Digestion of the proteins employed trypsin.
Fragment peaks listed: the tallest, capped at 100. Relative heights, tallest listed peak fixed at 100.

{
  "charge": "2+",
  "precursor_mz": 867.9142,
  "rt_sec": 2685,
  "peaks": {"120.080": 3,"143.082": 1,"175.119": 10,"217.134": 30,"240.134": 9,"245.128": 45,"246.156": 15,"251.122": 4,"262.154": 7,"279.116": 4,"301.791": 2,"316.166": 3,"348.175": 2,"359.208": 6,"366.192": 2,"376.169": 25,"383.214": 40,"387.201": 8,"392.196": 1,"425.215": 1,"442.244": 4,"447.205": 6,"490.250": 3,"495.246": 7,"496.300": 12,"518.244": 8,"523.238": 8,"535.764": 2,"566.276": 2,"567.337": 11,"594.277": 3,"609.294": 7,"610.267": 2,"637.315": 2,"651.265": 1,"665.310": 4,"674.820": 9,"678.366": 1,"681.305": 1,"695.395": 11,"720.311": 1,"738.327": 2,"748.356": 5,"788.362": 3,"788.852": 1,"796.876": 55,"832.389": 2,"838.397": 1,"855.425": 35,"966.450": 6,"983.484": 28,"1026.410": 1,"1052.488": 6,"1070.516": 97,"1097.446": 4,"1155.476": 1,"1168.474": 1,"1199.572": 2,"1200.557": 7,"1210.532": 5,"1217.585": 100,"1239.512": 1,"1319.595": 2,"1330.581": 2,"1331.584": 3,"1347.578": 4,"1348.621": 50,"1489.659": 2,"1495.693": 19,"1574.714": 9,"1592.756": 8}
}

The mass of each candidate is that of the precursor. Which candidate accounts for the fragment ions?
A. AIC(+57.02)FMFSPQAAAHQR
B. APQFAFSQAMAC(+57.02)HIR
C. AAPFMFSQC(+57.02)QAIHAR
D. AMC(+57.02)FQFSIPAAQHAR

C. Match counts for b and y ions: 2 for A, 2 for B, 25 for C and 5 for D.

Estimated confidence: 0.99
Fragment annotation: 1217.585 -> y10, 1070.516 -> y9, 796.876 -> y13(2+), 1348.621 -> y11, 245.128 -> internal PF, 383.214 -> y3, 855.425 -> y7, 217.134 -> internal PF-CO, 983.484 -> y8, 376.169 -> internal PFM, 1495.693 -> y12, 246.156 -> y2, 496.300 -> y4, 695.395 -> y6, 567.337 -> y5, 175.119 -> y1, 674.820 -> y11(2+), 240.134 -> b3, 523.238 -> internal PFMF, 518.244 -> b5, 1592.756 -> y13, 387.201 -> b4, 609.294 -> y10(2+), 1200.557 -> y10-NH3, 966.450 -> y8-NH3, 359.208 -> a4, 447.205 -> internal APFM, 748.356 -> y12(2+), 251.122 -> internal FM-CO, 665.310 -> b6, 279.116 -> internal FM, 120.080 -> Imm-F, 316.166 -> internal APF, 1331.584 -> y11-NH3, 788.362 -> y13-NH3(2+), 490.250 -> a5, 738.327 -> internal PFMFSQ, 832.389 -> y14(2+), 366.192 -> y3-NH3, 535.764 -> y9(2+), 637.315 -> a6, 1199.572 -> y10-H2O, 610.267 -> internal PFMFS, 1489.659 -> b13, 143.082 -> b2, 838.397 -> y7-NH3, 678.366 -> y6-NH3